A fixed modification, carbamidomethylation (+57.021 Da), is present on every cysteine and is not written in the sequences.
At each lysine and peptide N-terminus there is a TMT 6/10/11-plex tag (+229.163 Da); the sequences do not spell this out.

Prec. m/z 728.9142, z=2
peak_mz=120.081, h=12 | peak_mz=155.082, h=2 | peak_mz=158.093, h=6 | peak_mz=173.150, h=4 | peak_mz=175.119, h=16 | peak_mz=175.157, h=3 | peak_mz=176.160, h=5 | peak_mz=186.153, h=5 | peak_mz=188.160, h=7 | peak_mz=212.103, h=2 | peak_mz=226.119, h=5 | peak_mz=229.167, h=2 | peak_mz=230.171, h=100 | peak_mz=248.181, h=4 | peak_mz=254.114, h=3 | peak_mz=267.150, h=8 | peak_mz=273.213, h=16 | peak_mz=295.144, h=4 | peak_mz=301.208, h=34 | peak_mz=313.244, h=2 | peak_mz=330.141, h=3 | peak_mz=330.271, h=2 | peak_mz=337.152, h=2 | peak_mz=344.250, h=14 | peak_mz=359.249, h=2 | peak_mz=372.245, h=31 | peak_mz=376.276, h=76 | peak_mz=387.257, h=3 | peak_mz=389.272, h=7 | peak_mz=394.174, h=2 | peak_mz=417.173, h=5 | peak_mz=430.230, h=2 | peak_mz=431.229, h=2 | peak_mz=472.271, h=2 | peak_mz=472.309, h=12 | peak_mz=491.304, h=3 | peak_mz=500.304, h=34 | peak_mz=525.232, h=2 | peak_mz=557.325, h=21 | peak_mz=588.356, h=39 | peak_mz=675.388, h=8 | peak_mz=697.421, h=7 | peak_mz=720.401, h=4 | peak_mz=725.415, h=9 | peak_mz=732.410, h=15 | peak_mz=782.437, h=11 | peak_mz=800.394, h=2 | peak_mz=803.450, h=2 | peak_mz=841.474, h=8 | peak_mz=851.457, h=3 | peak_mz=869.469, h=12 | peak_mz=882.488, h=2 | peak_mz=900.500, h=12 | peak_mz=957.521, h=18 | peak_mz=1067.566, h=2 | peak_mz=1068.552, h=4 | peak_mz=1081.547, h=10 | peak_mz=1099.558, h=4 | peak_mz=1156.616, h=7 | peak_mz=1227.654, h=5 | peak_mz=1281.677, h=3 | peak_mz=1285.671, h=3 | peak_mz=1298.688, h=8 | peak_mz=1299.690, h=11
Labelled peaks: y1 at 376.276, y2 at 491.304, y3 at 588.356, y4 at 675.388, y5 at 732.410, y6 at 803.450, y7 at 900.500, y8 at 957.521, y10 at 1156.616, b1 at 301.208, b2 at 372.245, b3 at 500.304, b4 at 557.325, b6 at 725.415, b7 at 782.437, b8 at 869.469, b10 at 1081.547, y1-NH3 at 359.249, y7-H2O at 882.488, y9-H2O at 1067.566, y9-NH3 at 1068.552, b8-H2O at 851.457, a1 at 273.213, a2 at 344.250, a3 at 472.309, a6 at 697.421, a8 at 841.474, precursor-NH3^2 at 720.401, int GP at 155.082, int GPA at 226.119, int PAGSPD at 525.232, tag ion at 230.171
Possible identities:
  AAQGPAGSPDK (prob. 0.99)
Chemical formula: C57[13C]8H107N15[15N]2O20
Precursor error: +3.5 ppm
Explained intensity: 78%
Cleavages seen: 10 of 10
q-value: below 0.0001
Protein's organism: Mus musculus
Precursor neutral mass: 1455.814 Da
Order not shown by the fragments: none

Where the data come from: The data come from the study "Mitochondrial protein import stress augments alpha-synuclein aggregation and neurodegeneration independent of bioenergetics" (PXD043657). Sampled organism(s): Mus musculus. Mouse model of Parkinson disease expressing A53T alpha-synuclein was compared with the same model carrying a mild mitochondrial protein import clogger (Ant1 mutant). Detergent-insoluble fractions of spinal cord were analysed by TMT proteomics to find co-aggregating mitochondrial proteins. Sample details: material: spinal cord, Triton X-100 insoluble fraction; extract: 0.5% Triton X-100 insoluble fraction. The digest was prepared with trypsin. Instrument of acquisition: Orbitrap Fusion Lumos.